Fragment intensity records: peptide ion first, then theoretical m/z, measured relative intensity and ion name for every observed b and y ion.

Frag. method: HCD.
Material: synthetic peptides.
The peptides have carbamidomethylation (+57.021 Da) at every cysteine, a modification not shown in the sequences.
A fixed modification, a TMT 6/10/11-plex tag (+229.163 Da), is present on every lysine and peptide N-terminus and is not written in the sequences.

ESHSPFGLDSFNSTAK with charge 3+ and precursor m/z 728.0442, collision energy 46
292.1555,71 b3++
335.6715,76 b4++
359.2128,62 b1
376.2757,100 y1
384.1979,24 b5++
446.2448,88 b2
447.3128,60 y2
457.7321,9 b6++
486.2429,13 b7++
548.3605,30 y3
583.3038,68 b3
635.3926,31 y4
670.3358,84 b4
749.4355,17 y5
800.4144,2 y13++
914.4570,3 b6
971.4784,5 b7
1098.5629,3 y8

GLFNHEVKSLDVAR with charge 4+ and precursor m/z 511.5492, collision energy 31
175.1190,12 y1
246.1561,1 y2
287.1917,2 b1
345.2245,24 y3
399.7266,35 b5++
400.2757,12 b2
460.2514,9 y4
461.6033,35 y10+++
461.9431,38 b8+++
464.2479,49 b6++
490.9538,4 b9+++
499.6176,4 y11+++
509.3163,38 y7++
513.7822,7 b7++
528.6485,3 b10+++
547.3442,17 b3
558.8505,100 y8++
566.9908,19 b11+++
573.3355,3 y5
600.0136,4 b12+++
623.3718,84 y9++
623.6927,7 b13+++
660.3675,12 y6
661.3871,62 b4
691.9013,17 y10++
692.4111,12 b8++
748.9228,3 y11++
798.4460,2 b5

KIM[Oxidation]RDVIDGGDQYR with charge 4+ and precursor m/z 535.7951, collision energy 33
175.1190,48 y1
291.1375,2 y4++
294.2177,15 b1++
335.2211,3 b4+++
338.1823,10 y2
348.1590,2 y6++
350.7597,7 b2++
373.5634,30 b5+++
406.5862,7 b6+++
424.2774,3 b3++
444.2809,5 b7+++
466.2408,83 y3
482.6232,68 b8+++
501.6303,3 b9+++
558.9798,53 b11+++
559.8414,5 b5++
581.2678,7 y4
601.6660,13 b12+++
638.2892,8 y5
656.0204,7 b13+++
695.3107,100 y6
810.3376,37 y7
837.9661,3 b11++
923.4218,7 y8
1022.4902,12 y9
1137.5171,2 y10

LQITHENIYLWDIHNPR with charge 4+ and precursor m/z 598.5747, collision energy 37
175.1190,13 y1
262.1404,34 y4++
272.1717,23 y2
318.6824,13 y5++
343.2543,7 b1
376.1959,3 y6++
386.2146,31 y3
411.7554,13 b5++
469.2356,4 y7++
471.3128,23 b2
476.2767,28 b6++
523.2736,46 y4
525.7776,2 y8++
533.2982,100 b7++
584.3969,15 b3
589.8402,72 b8++
607.3093,2 y9++
636.3576,27 y5
671.3718,29 b9++
685.4446,25 b4
727.9139,9 b10++
751.3846,33 y6
822.5035,5 b5
853.9235,1 y13++
878.4670,9 b12++
937.4639,24 y7
951.5461,3 b6
1050.5480,8 y8
1065.5890,3 b7
1178.6731,2 b8
1213.6113,6 y9